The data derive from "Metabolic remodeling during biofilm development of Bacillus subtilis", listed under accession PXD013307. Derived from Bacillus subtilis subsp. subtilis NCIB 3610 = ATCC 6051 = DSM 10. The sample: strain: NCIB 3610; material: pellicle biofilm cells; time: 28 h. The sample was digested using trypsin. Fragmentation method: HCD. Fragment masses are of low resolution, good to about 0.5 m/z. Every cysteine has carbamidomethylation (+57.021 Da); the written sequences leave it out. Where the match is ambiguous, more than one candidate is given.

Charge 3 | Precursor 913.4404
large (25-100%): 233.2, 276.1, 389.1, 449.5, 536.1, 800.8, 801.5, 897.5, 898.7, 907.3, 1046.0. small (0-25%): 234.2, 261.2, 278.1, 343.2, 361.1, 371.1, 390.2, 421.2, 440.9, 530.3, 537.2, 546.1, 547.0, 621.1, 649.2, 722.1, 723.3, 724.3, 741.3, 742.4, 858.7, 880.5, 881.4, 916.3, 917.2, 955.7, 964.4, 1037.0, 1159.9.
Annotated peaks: 530.3 -> y4 | 897.5 -> y7 +PRN | 722.1 -> y12²⁺ | 800.8 -> y14²⁺ +GT | 964.4 -> y17²⁺ +NPD | 1159.9 -> y20²⁺ +DIY | 261.2 -> b2 +FI | 421.2 -> b3 +C | 536.1 -> b4 +D | 649.2 -> b5 +I | 880.5 -> y7-NH3 | 233.2 -> a2 | 449.5 -> y11³⁺ or y7²⁺ | 537.2 -> b4+i | 881.4 -> y7-NH3+i
First choice: FICDIYNPDGTPFEGDPRNNLKR
Conf.: near certain, 99%
Not ruled out: none
Error: +2.7 ppm
Explained intensity: 47%
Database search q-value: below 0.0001
Protein: Glutamine synthetase (glnA, P12425)
Precursor neutral mass: 2737.299 Da
Residues the ladder does not order: F1-I2, N7-D9, G10-T11, P12-D16, P17-N19, N20-R23